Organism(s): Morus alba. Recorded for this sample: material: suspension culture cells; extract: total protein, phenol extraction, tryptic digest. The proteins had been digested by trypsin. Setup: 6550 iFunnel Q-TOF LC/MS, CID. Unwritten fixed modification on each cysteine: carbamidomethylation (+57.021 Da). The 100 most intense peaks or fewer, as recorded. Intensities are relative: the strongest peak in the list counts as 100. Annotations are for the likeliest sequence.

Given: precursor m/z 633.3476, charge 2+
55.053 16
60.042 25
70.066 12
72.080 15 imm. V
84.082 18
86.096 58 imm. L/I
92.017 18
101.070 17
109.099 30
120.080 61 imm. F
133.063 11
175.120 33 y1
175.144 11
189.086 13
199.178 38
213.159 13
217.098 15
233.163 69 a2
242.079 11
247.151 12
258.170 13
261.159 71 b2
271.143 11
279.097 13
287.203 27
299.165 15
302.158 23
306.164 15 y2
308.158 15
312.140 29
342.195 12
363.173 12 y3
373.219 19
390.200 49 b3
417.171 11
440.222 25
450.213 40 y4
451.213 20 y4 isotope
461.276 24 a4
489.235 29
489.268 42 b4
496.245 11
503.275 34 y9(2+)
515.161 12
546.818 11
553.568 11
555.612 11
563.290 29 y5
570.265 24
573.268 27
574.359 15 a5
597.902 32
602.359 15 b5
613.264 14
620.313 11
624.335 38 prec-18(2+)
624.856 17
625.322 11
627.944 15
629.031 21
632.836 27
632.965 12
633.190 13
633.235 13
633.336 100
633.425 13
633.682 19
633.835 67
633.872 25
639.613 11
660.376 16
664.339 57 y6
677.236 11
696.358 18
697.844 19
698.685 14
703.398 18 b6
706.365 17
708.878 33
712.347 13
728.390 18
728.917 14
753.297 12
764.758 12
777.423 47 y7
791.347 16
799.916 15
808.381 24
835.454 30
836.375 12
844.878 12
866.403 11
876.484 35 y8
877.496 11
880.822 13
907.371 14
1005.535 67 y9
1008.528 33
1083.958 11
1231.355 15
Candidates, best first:
#1 FLEVLTISGMR: 0.99
Calculated mass: 1264.6849 Da | Mass error: -3.4 ppm | Backbone bonds with an ion: 9 of 10 | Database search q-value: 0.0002 | Measured neutral mass: 1264.681 Da